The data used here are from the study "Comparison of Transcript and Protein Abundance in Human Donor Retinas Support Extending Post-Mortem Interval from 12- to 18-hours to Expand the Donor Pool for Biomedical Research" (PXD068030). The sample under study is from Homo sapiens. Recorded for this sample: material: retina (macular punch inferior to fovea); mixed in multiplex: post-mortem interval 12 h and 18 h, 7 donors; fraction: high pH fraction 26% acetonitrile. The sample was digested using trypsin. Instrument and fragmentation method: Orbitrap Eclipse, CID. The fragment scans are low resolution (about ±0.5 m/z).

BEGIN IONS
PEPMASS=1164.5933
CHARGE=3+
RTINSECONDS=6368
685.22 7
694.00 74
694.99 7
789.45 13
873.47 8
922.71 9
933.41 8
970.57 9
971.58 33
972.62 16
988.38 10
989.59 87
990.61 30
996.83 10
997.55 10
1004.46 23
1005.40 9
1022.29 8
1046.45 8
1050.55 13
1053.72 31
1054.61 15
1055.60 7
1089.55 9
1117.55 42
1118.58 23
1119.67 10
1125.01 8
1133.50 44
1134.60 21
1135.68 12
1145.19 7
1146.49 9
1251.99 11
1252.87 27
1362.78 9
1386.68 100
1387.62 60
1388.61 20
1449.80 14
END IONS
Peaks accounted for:
* 933.41 = y_9
* 1046.45 = y_10 +L
* 1133.50 = y_11 +S
* 1386.68 = y_14 +PGV
* 694.00 = y_14^2
* 1022.29 = y_20^2
* 1251.99 = y_24^2
* 789.45 = b_4
* 989.59 = b_6 +SI
* 1362.78 = b_9 +PEF
* 1449.80 = b_10 +S
* 1053.72 = b_16^2
* 971.58 = b_6-18
* 972.62 = b_6-18 isotope
* 990.61 = b_6 isotope
* 1134.60 = y_11 isotope
* 1387.62 = y_14 isotope
Best candidate: [+304.2071]-EELISIPEFSPVSEMIPGVSLDQN[+0.9840]GTGNAR (medium); else [+304.2071]-EELISIPEFSPVSEMIPGVSLDQNGTGN[+0.9840]AR (very low)